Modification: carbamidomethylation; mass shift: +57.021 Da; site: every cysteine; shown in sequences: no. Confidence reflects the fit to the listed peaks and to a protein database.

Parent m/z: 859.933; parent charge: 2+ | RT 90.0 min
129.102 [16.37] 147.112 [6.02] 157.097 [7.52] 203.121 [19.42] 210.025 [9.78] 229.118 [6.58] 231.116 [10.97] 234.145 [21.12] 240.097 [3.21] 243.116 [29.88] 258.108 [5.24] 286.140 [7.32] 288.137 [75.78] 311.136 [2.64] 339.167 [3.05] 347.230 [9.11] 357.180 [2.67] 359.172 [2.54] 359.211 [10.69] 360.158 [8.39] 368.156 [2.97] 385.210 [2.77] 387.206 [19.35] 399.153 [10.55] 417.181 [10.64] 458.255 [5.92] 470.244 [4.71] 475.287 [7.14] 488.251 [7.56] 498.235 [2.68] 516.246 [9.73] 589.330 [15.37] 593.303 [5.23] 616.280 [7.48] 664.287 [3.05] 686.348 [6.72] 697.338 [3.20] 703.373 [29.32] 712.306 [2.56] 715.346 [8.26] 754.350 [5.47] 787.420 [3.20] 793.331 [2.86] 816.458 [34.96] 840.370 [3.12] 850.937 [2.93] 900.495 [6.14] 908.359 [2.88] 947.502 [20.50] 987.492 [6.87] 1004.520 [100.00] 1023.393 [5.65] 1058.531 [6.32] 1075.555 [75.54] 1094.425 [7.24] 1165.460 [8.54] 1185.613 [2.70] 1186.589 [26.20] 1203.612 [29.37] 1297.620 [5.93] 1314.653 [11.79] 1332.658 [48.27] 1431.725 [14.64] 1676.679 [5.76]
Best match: GVMVEQAGMLNNQLSK
Posterior probability: 99%
Not ruled out: nothing close
Modifications: none
Share of listed intensity explained: 81%
Source protein: PvdL (pvdL, Q9I157)
Protein positions: 3879-3894
Measured neutral mass: 1717.851 Da
Ions assigned:
129.102 [16.37][a2] 147.112 [6.02][y1] 157.097 [7.52][b2] 203.121 [19.42][int. VM-CO] 210.025 [9.78][n/a] 229.118 [6.58][int. VE] 231.116 [10.97][int. VM] 234.145 [21.12][y2] 240.097 [3.21][int. EQ-H2O] 243.116 [29.88][n/a] 258.108 [5.24][int. EQ] 286.140 [7.32][n/a] 288.137 [75.78][b3] 311.136 [2.64][n/a] 339.167 [3.05][n/a] 347.230 [9.11][y3] 357.180 [2.67][n/a] 359.172 [2.54][int. MLN] 359.211 [10.69][a4] 360.158 [8.39][int. MVE] 368.156 [2.97][n/a] 385.210 [2.77][n/a] 387.206 [19.35][b4] 399.153 [10.55][n/a] 417.181 [10.64][n/a] 458.255 [5.92][n/a] 470.244 [4.71][n/a] 475.287 [7.14][y4] 488.251 [7.56][a5] 498.235 [2.68][b5-H2O] 516.246 [9.73][b5] 589.330 [15.37][y5] 593.303 [5.23][y11-H2O++] 616.280 [7.48][n/a] 664.287 [3.05][n/a] 686.348 [6.72][y6-NH3] 697.338 [3.20][b7-H2O] 703.373 [29.32][y6] 712.306 [2.56][n/a] 715.346 [8.26][b7] 754.350 [5.47][b8-H2O] 787.420 [3.20][n/a] 793.331 [2.86][n/a] 816.458 [34.96][y7] 840.370 [3.12][n/a] 850.937 [2.93][n/a] 900.495 [6.14][n/a] 908.359 [2.88][n/a] 947.502 [20.50][y8] 987.492 [6.87][y9-NH3] 1004.520 [100.00][y9] 1023.393 [5.65][n/a] 1058.531 [6.32][y10-NH3] 1075.555 [75.54][y10] 1094.425 [7.24][n/a] 1165.460 [8.54][n/a] 1185.613 [2.70][y11-H2O] 1186.589 [26.20][y11-NH3] 1203.612 [29.37][y11] 1297.620 [5.93][n/a] 1314.653 [11.79][y12-H2O] 1332.658 [48.27][y12] 1431.725 [14.64][y13] 1676.679 [5.76][n/a]

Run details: Taxonomy: Pseudomonas aeruginosa PAO1. Recorded for this sample: strain: PAO1; material: cell lysate; medium: iron-starvation medium. Protease used: trypsin. Acquisition instrument: Q Exactive.